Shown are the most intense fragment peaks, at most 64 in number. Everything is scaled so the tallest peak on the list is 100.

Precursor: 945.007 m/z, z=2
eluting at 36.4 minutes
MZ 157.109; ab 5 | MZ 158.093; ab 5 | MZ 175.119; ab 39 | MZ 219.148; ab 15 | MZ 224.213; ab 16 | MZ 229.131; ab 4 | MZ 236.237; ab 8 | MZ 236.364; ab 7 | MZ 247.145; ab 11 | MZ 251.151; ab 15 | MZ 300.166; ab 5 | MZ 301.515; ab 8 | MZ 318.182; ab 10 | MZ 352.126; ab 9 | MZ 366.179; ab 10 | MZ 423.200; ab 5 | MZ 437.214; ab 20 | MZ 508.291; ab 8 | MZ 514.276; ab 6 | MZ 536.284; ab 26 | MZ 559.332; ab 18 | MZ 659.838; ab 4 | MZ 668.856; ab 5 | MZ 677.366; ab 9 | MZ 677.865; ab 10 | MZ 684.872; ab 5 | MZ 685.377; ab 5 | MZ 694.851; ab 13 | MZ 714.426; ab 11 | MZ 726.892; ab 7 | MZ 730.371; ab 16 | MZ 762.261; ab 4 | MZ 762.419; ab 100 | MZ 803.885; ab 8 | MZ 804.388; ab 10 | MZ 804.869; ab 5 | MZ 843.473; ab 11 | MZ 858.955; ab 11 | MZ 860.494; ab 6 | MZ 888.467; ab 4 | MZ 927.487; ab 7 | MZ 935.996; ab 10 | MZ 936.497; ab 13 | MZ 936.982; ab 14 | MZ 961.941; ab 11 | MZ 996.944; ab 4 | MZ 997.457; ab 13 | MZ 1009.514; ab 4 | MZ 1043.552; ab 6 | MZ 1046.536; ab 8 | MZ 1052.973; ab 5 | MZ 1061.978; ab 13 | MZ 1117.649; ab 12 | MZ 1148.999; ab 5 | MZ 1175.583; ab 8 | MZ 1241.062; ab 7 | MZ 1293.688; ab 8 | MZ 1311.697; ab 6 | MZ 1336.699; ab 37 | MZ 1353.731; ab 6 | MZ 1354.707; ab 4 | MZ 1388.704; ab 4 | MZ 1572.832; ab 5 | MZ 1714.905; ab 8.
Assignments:
- y16++, 762.419
- y1, 175.119
- y14-NH3, 1336.699
- b5, 536.284
- b4, 437.214
- b15++, 730.371
- b2, 251.151
- parent-NH3++, 936.497
- b14++, 694.851
- y8, 714.426
- y9, 843.473
- b3, 366.179
- y14++ M+1, 677.865
- parent-H2O++, 935.996
- y14++, 677.366
- b18, 1714.905
- b10, 1046.536
- b11, 1175.583
- a5, 508.291
- y15++, 726.892
- y11, 1043.552
- y14, 1353.731
- y3-NH3, 300.166
- y1-H2O, 157.109
- int(HDAV), 423.200
- b16, 1572.832
- y1-NH3, 158.093
- y14-NH3++, 668.856
- y2-NH3, 229.131
- y18++, 888.467
- b14, 1388.704
Candidate sequences: {"LHDAVPGRAEEAAAAIAAR": "99%"}
Intensity explained: 61%; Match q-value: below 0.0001; Measured neutral mass: 1887.999 Da; Residues the ladder does not order: P6-R8, A9-E10

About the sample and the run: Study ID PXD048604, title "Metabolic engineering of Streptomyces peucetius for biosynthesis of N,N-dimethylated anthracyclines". Taxonomy: Streptomyces peucetius subsp. caesius. Enzyme: trypsin. Recorded with HCD fragmentation (instrument: Q Exactive HF).